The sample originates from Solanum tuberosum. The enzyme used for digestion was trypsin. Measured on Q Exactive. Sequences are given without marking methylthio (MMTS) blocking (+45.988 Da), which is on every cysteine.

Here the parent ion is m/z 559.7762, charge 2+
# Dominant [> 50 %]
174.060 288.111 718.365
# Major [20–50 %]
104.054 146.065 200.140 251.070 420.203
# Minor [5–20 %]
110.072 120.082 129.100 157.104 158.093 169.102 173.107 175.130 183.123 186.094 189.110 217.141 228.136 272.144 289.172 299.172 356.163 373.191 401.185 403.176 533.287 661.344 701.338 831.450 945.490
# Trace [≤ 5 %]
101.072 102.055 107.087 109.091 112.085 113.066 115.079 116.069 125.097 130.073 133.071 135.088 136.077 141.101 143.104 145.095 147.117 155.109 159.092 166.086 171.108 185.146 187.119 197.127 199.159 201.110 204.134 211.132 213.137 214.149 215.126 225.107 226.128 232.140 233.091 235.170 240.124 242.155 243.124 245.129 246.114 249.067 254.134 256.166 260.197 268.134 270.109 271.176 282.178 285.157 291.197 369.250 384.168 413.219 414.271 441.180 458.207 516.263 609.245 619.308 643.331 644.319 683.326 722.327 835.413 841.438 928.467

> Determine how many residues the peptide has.
The peptide has 10 residues.

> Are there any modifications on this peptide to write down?
Yes, modified as follows: acetylation on the N-terminus.

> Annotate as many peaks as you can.
m/z 232.140: y2 +GR
m/z 420.203: y4 +MG
m/z 533.287: y5 +I
m/z 661.344: y6 +Q
m/z 718.365: y7 +G
m/z 831.450: y8 +I
m/z 945.490: y9 +N
m/z 174.060: b1 +[+42.0106]-M
m/z 401.185: b3 +NI
m/z 458.207: b4 +G
m/z 158.093: y1-NH3
m/z 403.176: y4-NH3
m/z 516.263: y5-NH3
m/z 644.319: y6-NH3
m/z 701.338: y7-NH3
m/z 928.467: y9-NH3
m/z 441.180: b4-NH3
m/z 146.065: a1
m/z 373.191: a3
m/z 200.140: internal NI-CO
m/z 228.136: internal NI
m/z 285.157: internal NIG
m/z 299.172: internal IGQ
m/z 101.072: Q immonium
m/z 104.054: M immonium
m/z 112.085: R-NH3 immonium

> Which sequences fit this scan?
[+42.0106]-MNIGQIMGGR [confident]